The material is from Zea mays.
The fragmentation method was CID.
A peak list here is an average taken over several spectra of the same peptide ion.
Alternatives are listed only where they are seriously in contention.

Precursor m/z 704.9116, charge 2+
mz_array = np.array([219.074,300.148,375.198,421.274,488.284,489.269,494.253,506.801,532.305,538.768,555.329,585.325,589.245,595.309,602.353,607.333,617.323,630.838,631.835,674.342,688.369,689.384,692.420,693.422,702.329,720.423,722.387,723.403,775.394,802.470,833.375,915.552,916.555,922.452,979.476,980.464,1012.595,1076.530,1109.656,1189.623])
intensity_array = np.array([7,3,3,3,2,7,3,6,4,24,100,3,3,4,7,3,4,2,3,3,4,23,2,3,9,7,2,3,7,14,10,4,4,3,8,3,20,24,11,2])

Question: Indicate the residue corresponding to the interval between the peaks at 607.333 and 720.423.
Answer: Observed 113.090, residue mass 113.084, matched to leucine or isoleucine (L/I).

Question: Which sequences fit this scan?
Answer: LGEPPLLSISNLR
Est. probability: 0.99

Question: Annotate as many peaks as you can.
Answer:
555.329  y10++
689.384  y6+
1012.595  y9+
802.470  y7+
1109.656  y10+
602.353  y5+
720.423  b7+
489.269  y4+
506.801  y9++
916.555  y8+ isotope
915.552  y8+
421.274  internal PPLL
607.333  b6+
494.253  b5+
300.148  b3+
585.325  y5-NH3+
692.420  a7+

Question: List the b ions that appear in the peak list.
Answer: b3, b5, b6 and b7.

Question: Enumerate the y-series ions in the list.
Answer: y4, y5, y6, y7, y8, y9 and y10.

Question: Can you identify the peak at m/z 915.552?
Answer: m/z 915.552, ion y8+, the last 8 residues (LLSISNLR), charge 1+.